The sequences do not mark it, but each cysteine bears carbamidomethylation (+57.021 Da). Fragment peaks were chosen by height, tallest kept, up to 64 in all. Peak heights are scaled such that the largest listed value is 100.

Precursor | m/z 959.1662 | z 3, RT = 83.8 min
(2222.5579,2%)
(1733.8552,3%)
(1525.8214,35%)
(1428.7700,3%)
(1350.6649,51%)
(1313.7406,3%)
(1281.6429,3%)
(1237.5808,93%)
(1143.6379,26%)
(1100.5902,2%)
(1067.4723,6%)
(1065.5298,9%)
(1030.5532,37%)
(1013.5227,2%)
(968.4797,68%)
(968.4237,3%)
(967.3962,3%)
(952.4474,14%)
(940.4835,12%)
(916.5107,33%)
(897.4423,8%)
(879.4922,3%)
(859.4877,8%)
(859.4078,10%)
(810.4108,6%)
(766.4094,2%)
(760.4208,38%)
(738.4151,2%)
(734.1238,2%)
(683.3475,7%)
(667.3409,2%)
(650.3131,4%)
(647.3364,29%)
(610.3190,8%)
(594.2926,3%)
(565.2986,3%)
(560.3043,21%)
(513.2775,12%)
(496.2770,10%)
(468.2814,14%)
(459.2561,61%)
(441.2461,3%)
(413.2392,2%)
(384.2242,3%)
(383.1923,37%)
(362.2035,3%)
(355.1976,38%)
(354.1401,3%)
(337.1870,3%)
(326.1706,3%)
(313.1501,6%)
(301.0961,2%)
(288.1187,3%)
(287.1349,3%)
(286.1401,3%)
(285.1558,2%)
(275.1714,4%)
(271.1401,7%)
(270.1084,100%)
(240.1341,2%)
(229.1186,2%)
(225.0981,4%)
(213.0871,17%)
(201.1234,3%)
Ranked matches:
1) AVDARPAESAPGDIPDGLLNGVLSTPSGAK 0.99
Modified residues: none
Formula: C123H203N35O44
Share of listed intensity explained: 84%
Cleavages seen: 20 of 29
Specificity: one end was not made by the enzyme
Ions assigned:
201.1234 → y2-NH3
213.0871 → internal-PD
229.1186 → internal-DI
270.1084 → internal-PGD
271.1401 → internal-NGV
275.1714 → y3
285.1558 → internal-LNG
286.1401 → b3
288.1187 → internal-AES
313.1501 → internal-SAPG
326.1706 → internal-DIP
362.2035 → y4
383.1923 → internal-PGDI
384.2242 → internal-LNGV
441.2461 → y5-H2O
459.2561 → y5
496.2770 → internal-PDGLL
513.2775 → b5
560.3043 → y6
610.3190 → internal-PDGLLN
647.3364 → y7
760.4208 → y8
810.4108 → b8
859.4877 → y9
897.4423 → b9
916.5107 → y10
940.4835 → a10
968.4797 → b10
1013.5227 → y11-NH3
1030.5532 → y11
1065.5298 → b11
1143.6379 → y12
1237.5808 → b13
1313.7406 → y14
1350.6649 → b14
1428.7700 → y15
1525.8214 → y16

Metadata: Enzyme: trypsin. The instrument was Q Exactive.